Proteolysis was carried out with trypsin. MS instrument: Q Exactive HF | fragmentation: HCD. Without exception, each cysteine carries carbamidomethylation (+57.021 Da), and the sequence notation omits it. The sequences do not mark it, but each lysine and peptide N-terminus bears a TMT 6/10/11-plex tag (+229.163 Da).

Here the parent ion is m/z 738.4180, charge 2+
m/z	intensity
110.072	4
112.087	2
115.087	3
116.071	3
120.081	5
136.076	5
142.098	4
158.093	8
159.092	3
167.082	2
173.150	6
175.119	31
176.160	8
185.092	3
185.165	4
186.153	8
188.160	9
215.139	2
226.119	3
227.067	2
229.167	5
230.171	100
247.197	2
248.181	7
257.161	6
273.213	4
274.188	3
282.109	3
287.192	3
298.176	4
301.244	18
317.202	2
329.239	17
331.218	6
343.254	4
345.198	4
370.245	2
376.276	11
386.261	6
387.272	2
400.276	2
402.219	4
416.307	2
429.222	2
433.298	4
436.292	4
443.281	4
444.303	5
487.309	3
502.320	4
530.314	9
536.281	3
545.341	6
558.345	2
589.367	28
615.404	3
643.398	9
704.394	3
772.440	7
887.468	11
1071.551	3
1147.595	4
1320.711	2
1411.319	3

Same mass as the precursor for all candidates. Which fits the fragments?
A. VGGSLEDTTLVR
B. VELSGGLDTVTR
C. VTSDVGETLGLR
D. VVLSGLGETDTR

The answer is A, VGGSLEDTTLVR. b and y ions with a match: 13 for A, 5 for B, 3 for C and 3 for D.

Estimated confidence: 99%
Matched peaks:
  230.171 tag ion
  175.119 y1
  589.367 y5
  301.244 a1
  329.239 b1
  887.468 b7
  530.314 b4
  643.398 b5
  158.093 y1-NH3
  772.440 b6
  386.261 b2
  257.161 y2-NH3
  1147.595 y11
  443.281 b3
  502.320 a4
  704.394 y6
  1071.551 b9-H2O
  615.404 a5
  274.188 y2
  387.272 y3
  370.245 y3-NH3
  112.087 imm R-NH3